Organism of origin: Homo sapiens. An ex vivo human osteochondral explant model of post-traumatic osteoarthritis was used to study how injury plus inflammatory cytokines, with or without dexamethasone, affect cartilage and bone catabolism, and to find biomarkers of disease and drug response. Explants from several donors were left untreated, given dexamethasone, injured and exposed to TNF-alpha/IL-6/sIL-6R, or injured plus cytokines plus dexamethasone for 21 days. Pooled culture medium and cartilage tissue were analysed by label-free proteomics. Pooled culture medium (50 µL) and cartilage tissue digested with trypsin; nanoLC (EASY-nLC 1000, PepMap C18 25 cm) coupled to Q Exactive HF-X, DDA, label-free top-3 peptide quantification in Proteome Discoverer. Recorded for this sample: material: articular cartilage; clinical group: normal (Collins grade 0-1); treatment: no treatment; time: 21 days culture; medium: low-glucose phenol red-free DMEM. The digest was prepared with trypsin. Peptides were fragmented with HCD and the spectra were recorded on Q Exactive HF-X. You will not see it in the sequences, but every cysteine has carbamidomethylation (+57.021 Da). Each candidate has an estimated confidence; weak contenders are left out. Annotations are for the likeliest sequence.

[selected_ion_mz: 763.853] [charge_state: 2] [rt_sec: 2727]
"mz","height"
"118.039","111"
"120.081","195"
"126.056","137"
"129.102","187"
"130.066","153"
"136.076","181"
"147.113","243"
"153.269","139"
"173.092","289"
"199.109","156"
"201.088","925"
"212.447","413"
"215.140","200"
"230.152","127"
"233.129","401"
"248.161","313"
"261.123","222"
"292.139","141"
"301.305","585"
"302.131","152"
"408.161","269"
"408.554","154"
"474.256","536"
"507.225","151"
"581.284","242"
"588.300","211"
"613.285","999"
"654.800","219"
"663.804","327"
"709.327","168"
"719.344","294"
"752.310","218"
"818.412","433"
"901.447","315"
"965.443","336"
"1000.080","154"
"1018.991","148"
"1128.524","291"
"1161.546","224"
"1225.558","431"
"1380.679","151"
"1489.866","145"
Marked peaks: y1-H2O at 129.102 | imm(Y) at 136.076 | y1 at 147.113 | a2 at 173.092 | internal TP at 199.109 | b2 at 201.088 | y2-H2O at 230.152 | internal PY-CO at 233.129 | y2 at 248.161 | internal PY at 261.123 | b3 at 302.131 | internal PYM[Oxidation] at 408.161 | y4 at 474.256 | internal PYM[Oxidation]V at 507.225 | y10-CH4SO²⁺ at 581.284 | y5 at 588.300 | y10²⁺ at 613.285 | y11-H2O²⁺ at 654.800 | y11²⁺ at 663.804 | y6 at 719.344 | internal PYM[Oxidation]VMN at 752.310 | y7 at 818.412 | y8-CH4SO at 901.447 | y8 at 965.443 | y9 at 1128.524 | y10 at 1225.558
Shortlist:
1. AETPYM[Oxidation]VMNPETK (firm, 99%)
Molecular formula: C65H103N15O23S2; Calculated mass: 1525.6793 Da; Intensity explained: 72%; Source protein: Cartilage intermediate layer protein 1 (CILP, O75339); Species: Homo sapiens; Neutral mass: 1525.691 Da; Residues whose order the peaks leave open: A1-E2, P10-E11